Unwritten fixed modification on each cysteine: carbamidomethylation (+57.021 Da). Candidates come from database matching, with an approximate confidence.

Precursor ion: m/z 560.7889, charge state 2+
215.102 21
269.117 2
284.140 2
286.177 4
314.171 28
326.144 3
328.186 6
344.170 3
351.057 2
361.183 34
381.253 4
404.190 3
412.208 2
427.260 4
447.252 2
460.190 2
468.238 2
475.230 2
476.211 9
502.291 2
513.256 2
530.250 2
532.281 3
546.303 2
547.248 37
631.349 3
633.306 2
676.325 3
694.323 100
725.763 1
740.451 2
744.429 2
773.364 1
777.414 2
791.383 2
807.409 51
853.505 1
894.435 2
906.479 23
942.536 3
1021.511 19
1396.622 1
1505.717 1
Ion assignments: 215.102 b2, 286.177 a3, 314.171 b3, 328.186 DVL internal, 361.183 y3, 427.260 b4, 476.211 y4, 547.248 y5, 694.323 y6, 807.409 y7, 906.479 y8, 1021.511 y9
Rank 1: VDVLFADGER
Confidence: 99%
Mods: none; Formula: C49H77N13O17; Calculated mass: 1119.5560 Da; Precursor error: +6.4 ppm; Explained intensity: 84%; Backbone bonds with an ion: 7 of 9; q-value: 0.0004; Observed mass: 1119.563 Da; Order taken from the database: G8-R10

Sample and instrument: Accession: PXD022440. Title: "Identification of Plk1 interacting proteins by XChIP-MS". Sample organism: Xenopus laevis. The study asks which chromatin-bound and nuclear proteins interact with Polo-like kinase 1 during unperturbed DNA replication in Xenopus egg extracts. Sperm nuclei replicated in extract for 15 or 60 minutes were cross-linked, their chromatin was sheared, and it was immunoprecipitated with anti-Plk1 or pre-immune control serum before shotgun proteomics. Sample details: material: chromatin immunoprecipitate from sperm nuclei replicated in egg extract; extract: formaldehyde cross-linked chromatin immunoprecipitation, in-gel tryptic digest. For digestion, trypsin was used. Instrument for these spectra: TripleTOF 4600.